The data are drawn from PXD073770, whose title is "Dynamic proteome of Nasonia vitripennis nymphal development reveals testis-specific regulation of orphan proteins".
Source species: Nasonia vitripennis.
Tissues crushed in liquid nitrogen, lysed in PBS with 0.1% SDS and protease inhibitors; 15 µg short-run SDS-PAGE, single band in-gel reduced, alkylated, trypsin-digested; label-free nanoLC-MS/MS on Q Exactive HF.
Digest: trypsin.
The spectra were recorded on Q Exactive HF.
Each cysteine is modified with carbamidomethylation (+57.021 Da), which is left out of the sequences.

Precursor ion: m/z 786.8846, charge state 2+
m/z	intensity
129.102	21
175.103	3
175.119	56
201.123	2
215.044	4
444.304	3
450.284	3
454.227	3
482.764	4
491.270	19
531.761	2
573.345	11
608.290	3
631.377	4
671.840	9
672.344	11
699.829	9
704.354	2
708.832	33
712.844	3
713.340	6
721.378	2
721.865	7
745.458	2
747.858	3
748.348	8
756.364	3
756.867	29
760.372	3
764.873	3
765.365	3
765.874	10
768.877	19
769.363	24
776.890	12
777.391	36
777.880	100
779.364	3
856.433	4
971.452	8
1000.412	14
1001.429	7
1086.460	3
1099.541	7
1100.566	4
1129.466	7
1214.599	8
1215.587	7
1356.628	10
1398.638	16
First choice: TNFNDRHDEIRR
Confidence: high
Calculated monoisotopic mass: 1571.7553 Da
Share of listed intensity explained: 38%
Bonds covered: 4 of 11
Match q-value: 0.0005
Protein: 60S ribosomal protein L7a (A0A7M6UVP5)
Order not shown by the fragments: T1-D5, R6-D8, I10-R11
Peak assignments:
175.119: y1+
444.304: y3+
491.270: y7++
573.345: y4+
699.829: b11++
777.880: p-H2O++
1129.466: b9+
1398.638: b11+